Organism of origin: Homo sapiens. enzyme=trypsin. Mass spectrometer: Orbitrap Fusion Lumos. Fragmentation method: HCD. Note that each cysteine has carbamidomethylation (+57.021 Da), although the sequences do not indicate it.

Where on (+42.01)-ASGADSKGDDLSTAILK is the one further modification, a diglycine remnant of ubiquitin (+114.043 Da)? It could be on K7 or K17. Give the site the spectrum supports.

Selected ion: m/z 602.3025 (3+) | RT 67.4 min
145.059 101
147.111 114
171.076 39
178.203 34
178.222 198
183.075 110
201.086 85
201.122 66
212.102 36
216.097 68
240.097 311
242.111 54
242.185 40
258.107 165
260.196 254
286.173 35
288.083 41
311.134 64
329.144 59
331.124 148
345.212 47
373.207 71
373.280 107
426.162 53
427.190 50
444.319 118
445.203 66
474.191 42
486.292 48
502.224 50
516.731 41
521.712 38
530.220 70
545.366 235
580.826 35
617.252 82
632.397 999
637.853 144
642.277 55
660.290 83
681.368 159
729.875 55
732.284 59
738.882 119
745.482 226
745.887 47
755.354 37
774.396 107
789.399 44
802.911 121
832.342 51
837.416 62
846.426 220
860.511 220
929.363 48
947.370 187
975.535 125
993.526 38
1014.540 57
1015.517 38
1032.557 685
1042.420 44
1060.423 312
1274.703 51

Ion evidence (y6 at 632.397, y10 at 1032.557 and b10 at 1060.423) fits K7, not K17. The residue carrying it is K7: (+42.01)-ASGADSK(+114.04)GDDLSTAILK.

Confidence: 99%
Matched peaks: {"internal SG": 145.059, "y1": 147.111, "b2-H2O": 183.075, "b2": 201.086, "internal LS": 201.122, "internal SGA": 216.097, "b3-H2O": 240.097, "y2-H2O": 242.185, "b3": 258.107, "y2": 260.196, "internal TAI": 286.173, "internal GDD": 288.083, "b4-H2O": 311.134, "b4": 329.144, "internal SGAD": 331.124, "internal LSTA": 373.207, "y3": 373.280, "b5-H2O": 426.162, "y4": 444.319, "internal DSK(+114.04)": 445.203, "internal DSK(+114.04)G": 502.224, "b10-H2O++": 521.712, "internal K(+114.04)GDD": 530.220, "y5": 545.366, "y6": 632.397, "y11++": 637.853, "y12++": 681.368, "y13-H2O++": 729.875, "y13++": 738.882, "y7": 745.482, "y14++": 774.396, "y15++": 802.911, "y16-H2O++": 837.416, "y16++": 846.426, "y8": 860.511, "y9": 975.535, "y10-H2O": 1014.540, "y10-NH3": 1015.517, "y10": 1032.557, "b10-H2O": 1042.420, "b10": 1060.423, "y11": 1274.703}